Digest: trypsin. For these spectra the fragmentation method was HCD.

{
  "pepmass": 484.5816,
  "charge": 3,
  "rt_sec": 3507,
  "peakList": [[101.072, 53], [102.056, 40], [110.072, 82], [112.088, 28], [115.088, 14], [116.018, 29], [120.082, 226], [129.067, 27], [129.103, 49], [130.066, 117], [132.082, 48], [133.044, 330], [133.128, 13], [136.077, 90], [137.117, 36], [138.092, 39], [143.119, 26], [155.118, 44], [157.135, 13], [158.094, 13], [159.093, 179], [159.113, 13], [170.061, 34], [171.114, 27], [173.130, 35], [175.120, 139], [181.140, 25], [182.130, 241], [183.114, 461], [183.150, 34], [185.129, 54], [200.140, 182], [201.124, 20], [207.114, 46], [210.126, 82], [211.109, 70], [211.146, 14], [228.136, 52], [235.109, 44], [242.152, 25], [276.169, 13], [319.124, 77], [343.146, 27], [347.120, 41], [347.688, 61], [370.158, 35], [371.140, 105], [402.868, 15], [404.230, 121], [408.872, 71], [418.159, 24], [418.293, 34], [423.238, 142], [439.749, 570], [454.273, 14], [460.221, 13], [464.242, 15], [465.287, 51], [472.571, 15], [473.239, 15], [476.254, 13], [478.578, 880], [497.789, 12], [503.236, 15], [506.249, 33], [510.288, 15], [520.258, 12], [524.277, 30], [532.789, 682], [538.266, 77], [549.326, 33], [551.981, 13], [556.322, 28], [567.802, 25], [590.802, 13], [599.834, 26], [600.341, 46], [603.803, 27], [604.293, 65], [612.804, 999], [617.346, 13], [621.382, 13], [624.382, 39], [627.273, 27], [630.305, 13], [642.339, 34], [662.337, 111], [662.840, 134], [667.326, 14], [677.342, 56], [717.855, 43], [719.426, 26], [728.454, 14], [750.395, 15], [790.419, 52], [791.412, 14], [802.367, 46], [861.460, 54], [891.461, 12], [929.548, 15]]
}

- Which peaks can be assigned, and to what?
  175.120 → y(1)
276.169 → y(2)
423.238 → y(3)
538.266 → y(4)
347.688 → y(5)²⁺
404.230 → y(6)²⁺
439.749 → y(7)²⁺
532.789 → y(8)²⁺
612.804 → y(9)²⁺
408.872 → y(9)³⁺
662.337 → y(10)²⁺
228.136 → b(2)
158.094 → y(1)-NH3
520.258 → y(4)-H2O
677.342 → y(5)-NH3
790.419 → y(6)-NH3
861.460 → y(7)-NH3
524.277 → y(8)-NH3²⁺
603.803 → y(9)-H2O²⁺
604.293 → y(9)-NH3²⁺
210.126 → b(2)-H2O
211.109 → b(2)-NH3
370.158 → b(3)-H2O
371.140 → b(3)-NH3
627.273 → b(5)-H2O
506.249 → b(8)-H2O²⁺
630.305 → b(10)-H2O²⁺
101.072 → a(1)
200.140 → a(2)
478.578 → p-H2O³⁺
157.135 → AL-CO internal
185.129 → AL internal
319.124 → C[Carbamidomethyl]W-CO internal
347.120 → C[Carbamidomethyl]W internal
418.159 → C[Carbamidomethyl]WA internal
112.088 → imm(R-NH3)
120.082 → imm(F)
133.044 → imm(C(cam))
159.093 → imm(W)
662.840 → y(10)²⁺+i

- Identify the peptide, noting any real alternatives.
    QVC[Carbamidomethyl]WALRDFTR	99%